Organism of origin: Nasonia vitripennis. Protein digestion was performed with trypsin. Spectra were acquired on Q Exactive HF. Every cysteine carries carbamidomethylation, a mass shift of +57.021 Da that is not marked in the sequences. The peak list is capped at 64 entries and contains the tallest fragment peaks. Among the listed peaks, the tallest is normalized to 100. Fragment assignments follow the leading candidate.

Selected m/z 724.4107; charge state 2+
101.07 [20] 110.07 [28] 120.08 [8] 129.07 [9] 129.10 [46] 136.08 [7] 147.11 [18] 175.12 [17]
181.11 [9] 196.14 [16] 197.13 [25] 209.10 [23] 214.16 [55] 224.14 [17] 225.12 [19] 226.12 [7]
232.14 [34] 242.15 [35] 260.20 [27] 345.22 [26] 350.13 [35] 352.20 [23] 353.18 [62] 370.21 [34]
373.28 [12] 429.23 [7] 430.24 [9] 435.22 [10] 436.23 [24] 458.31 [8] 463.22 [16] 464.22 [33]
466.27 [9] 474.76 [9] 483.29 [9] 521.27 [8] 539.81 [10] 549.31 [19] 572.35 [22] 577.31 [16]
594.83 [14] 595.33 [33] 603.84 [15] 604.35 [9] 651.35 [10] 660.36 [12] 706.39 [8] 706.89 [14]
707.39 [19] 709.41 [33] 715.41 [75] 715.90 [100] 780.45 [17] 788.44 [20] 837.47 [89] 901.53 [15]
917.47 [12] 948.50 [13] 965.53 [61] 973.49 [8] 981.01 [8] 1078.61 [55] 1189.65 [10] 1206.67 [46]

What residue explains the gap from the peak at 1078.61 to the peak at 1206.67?
That is a gap of 128.06, so it matches glutamine (Q) (residue mass 128.06).

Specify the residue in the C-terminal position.
Arginine, written R.

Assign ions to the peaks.
ion	m/z
y1+ +R	175.12
y2+ +G	232.14
y3+ +I	345.22
y4+ +I	458.31
y5+ +N	572.35
y6+ +H	709.41
y7+ +A	780.45
y8+ +G	837.47
y9+ +Q	965.53
y10+ +L	1078.61
y10++	539.81
y11+ +Q	1206.67
y11++	603.84
b2+ +QI	242.15
b3+ +Q	370.21
b4+ +L	483.29
y9-NH3+	948.50
y9-NH3++	474.76
y11-NH3+	1189.65
y11-NH3++	595.33
b2-H2O+	224.14
b2-NH3+	225.12
b3-H2O+	352.20
b3-NH3+	353.18
b4-NH3+	466.27
b6-NH3+	651.35
b9-NH3+	973.49
a1+	101.07
a2+	214.16
prec-H2O++	715.41
prec-NH3++	715.90
internal-GA	129.07
internal-AH-CO	181.11
internal-AH	209.10
internal-AHNI	436.23
Imm-H	110.07

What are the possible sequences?
QIQLQGAHNIIGR
Estimated confidence: 99%
Runners-up: none in contention

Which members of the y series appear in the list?
y1, y2, y3, y4, y5, y6, y7, y8, y9, y10 and y11.